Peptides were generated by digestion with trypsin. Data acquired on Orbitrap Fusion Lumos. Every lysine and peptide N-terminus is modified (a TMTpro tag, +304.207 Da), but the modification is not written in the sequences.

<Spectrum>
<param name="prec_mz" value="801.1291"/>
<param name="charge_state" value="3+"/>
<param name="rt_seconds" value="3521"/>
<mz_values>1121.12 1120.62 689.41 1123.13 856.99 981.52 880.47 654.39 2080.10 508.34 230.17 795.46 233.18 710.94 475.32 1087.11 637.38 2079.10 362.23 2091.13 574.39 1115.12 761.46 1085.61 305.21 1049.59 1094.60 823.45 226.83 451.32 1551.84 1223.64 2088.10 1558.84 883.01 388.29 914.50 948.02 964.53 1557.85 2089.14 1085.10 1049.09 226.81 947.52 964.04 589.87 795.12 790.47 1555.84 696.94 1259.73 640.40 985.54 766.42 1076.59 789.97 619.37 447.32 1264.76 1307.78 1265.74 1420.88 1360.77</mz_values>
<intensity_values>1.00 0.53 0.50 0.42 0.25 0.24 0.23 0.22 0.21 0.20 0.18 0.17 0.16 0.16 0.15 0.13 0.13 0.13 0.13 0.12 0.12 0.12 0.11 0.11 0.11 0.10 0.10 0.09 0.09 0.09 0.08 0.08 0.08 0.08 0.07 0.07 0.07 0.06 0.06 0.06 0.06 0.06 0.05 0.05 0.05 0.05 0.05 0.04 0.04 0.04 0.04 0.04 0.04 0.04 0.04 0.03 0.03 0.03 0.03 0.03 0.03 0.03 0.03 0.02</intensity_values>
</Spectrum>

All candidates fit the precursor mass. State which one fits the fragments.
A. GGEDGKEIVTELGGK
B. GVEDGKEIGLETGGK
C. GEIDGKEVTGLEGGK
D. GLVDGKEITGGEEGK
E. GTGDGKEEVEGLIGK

Best fit: D
For the b and y ions, the match counts are 4 for A, 5 for B, 4 for C, 24 for D and 4 for E.

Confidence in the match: confident, 99%
Fragment assignments: whole tag (305.21), b1 (362.23), a2 (447.32), y1 (451.32), b2 (475.32), y2 (508.34), b3 (574.39), b6²⁺ (589.87), y3-H2O (619.37), y3 (637.38), b7²⁺ (654.39), b4 (689.41), b8²⁺ (710.94), b9²⁺ (761.46), y4 (766.42), b10²⁺ (789.97), b10²⁺+i (790.47), precursor-H2O³⁺ (795.12), precursor-NH3³⁺ (795.46), y5 (823.45), y11²⁺ (856.99), y6 (880.47), b12²⁺ (883.01), y12²⁺ (914.50), b13²⁺ (947.52), b13²⁺+i (948.02), y13²⁺ (964.04), y13²⁺+i (964.53), y7 (981.52), y8-H2O (1076.59), y8 (1094.60), y9 (1223.64), b7 (1307.78)